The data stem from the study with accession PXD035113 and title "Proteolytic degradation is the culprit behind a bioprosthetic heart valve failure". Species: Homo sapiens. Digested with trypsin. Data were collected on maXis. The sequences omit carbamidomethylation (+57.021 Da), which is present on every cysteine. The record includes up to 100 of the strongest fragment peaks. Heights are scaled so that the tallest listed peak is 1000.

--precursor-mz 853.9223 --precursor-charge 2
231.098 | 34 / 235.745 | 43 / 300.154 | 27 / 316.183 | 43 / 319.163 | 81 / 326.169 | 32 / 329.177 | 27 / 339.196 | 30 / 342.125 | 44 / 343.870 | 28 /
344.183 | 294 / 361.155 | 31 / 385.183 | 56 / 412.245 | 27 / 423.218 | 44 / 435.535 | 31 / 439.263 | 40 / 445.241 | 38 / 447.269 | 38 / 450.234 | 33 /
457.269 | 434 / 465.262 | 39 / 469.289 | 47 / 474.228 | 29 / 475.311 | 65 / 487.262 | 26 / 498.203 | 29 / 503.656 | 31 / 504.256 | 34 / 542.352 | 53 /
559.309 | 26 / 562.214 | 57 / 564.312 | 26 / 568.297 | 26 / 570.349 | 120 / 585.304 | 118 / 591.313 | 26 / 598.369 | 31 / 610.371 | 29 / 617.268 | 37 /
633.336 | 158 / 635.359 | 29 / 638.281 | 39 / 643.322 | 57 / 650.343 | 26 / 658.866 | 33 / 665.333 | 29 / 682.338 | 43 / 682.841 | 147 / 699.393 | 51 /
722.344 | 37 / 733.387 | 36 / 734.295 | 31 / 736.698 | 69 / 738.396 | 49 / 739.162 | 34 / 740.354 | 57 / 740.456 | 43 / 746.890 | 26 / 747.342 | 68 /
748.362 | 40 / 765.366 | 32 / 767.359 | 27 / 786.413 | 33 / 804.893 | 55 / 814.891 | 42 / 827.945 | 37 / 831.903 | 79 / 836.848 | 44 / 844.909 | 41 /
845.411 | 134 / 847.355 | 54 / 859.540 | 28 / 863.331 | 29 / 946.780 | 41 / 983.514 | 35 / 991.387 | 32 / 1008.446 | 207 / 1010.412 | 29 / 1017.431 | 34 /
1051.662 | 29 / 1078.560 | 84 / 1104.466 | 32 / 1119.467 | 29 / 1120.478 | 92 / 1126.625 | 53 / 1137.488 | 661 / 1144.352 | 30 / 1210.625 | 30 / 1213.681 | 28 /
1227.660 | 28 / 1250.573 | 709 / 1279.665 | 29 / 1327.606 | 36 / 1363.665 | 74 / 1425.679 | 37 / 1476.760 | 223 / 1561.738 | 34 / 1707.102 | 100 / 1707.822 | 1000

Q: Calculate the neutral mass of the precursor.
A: That works out to 1705.830 Da: (m/z − 1.00728) × 2.

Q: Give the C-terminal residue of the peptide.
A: K, that is, lysine.

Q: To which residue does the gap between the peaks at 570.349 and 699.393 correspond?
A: Gap: 129.044 | Match: glutamate (E) | Residue mass: 129.043

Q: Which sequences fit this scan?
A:
- TELLIEMEDWKGDK	0.99

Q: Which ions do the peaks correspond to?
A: 231.098 is b(2)+ | 316.183 is a(3)+ | 319.163 is y(3)+ | 326.169 is b(3)-H2O+ | 344.183 is b(3)+ | 439.263 is b(4)-H2O+ | 457.269 is b(4)+ | 487.262 is internal LIEM | 542.352 is a(5)+ | 570.349 is b(5)+ | 617.268 is y(10)-NH3++ | 633.336 is y(5)+ | 682.338 is y(11)++ | 699.393 is b(6)+ | 748.362 is y(6)+ | 844.909 is p-H2O++ | 845.411 is p-NH3++ | 1008.446 is y(8)+ | 1119.467 is y(9)-H2O+ | 1120.478 is y(9)-NH3+ | 1137.488 is y(9)+ | 1250.573 is y(10)+ | 1363.665 is y(11)+ | 1476.760 is y(12)+

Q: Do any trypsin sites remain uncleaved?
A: The peptide has 1, after K11.

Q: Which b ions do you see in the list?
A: b2, b3, b4, b5 and b6.

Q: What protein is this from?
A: Fibrinogen beta chain (FGB, P02675), residues 338 to 351.

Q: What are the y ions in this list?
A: y3, y5, y6, y8, y9, y10, y11 and y12.